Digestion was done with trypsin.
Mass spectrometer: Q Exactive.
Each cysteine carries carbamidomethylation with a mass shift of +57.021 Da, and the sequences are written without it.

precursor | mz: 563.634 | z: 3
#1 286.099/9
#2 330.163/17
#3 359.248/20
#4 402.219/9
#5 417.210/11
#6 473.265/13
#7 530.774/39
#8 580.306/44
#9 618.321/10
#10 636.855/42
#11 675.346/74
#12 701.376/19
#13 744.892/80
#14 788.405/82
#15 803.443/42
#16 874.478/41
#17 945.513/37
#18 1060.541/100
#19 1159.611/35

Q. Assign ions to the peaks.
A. 618.321 [y6], 675.346 [y7], 803.443 [y8], 402.219 [y8++], 874.478 [y9], 945.513 [y10], 473.265 [y10++], 1060.541 [y11], 530.774 [y11++], 1159.611 [y12], 580.306 [y12++], 636.855 [y13++], 701.376 [y14++], 744.892 [y15++], 788.405 [y16++]

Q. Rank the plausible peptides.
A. LSSELVDAAKGSGDAIR
Reliability: very high

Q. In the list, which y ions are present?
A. y6, y7, y8, y9, y10, y11, y12, y13, y14, y15 and y16.

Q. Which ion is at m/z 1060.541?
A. What appears at m/z 1060.541 is y11, namely the last 11 residues (DAAKGSGDAIR), charge 1+.

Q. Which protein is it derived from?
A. Small ribosomal subunit protein uS7cz/uS7cy (rps7-A, P61841), residues 120 to 136; number of other genes with the same peptide: 1.